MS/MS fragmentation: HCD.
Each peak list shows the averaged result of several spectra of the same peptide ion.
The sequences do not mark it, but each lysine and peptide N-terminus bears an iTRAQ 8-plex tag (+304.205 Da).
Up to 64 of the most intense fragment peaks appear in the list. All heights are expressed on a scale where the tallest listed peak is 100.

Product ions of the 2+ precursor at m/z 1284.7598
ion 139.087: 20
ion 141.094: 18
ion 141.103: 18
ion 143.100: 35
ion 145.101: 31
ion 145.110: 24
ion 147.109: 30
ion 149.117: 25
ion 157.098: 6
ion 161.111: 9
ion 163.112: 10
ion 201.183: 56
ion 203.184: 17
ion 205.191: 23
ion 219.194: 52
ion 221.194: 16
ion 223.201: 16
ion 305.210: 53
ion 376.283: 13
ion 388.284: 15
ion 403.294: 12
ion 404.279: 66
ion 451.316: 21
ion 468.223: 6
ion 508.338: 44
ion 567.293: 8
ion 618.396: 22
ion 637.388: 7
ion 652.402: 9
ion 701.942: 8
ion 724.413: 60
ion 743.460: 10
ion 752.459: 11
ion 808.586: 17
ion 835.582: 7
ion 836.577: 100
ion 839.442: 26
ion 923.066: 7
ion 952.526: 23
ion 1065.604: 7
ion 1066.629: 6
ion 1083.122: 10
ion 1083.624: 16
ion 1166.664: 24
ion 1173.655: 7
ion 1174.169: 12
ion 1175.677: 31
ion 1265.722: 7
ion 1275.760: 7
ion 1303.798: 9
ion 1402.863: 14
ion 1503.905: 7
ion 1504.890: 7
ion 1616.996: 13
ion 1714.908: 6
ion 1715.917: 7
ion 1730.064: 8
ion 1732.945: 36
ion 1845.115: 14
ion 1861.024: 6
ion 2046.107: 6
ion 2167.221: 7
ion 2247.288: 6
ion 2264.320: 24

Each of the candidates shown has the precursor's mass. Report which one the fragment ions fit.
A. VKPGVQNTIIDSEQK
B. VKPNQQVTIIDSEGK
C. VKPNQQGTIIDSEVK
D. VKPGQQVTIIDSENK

Chosen: B (VKPNQQVTIIDSEGK).

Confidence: 0.99
Annotated peaks: y1 at 451.316 | y2 at 508.338 | y3 at 637.388 | y4 at 724.413 | y5 at 839.442 | y6 at 952.526 | y7 at 1065.604 | y8 at 1166.664 | y9 at 1265.722 | y13 at 1732.945 | y14++ at 1083.122 | b1 at 404.279 | b2 at 836.577 | b6 at 1303.798 | b7 at 1402.863 | b7++ at 701.942 | b8 at 1503.905 | b8++ at 752.459 | b9 at 1616.996 | b10 at 1730.064 | b11 at 1845.115 | b11++ at 923.066 | y13-H2O at 1714.908 | y13-NH3 at 1715.917 | b8-H2O++ at 743.460 | a1 at 376.283 | a2 at 808.586 | precursor-H2O++ at 1275.760 | int PNQQ at 468.223 | int PNQQV at 567.293 | tag ion at 305.210 | y14++ isotope at 1083.624 | b8 isotope at 1504.890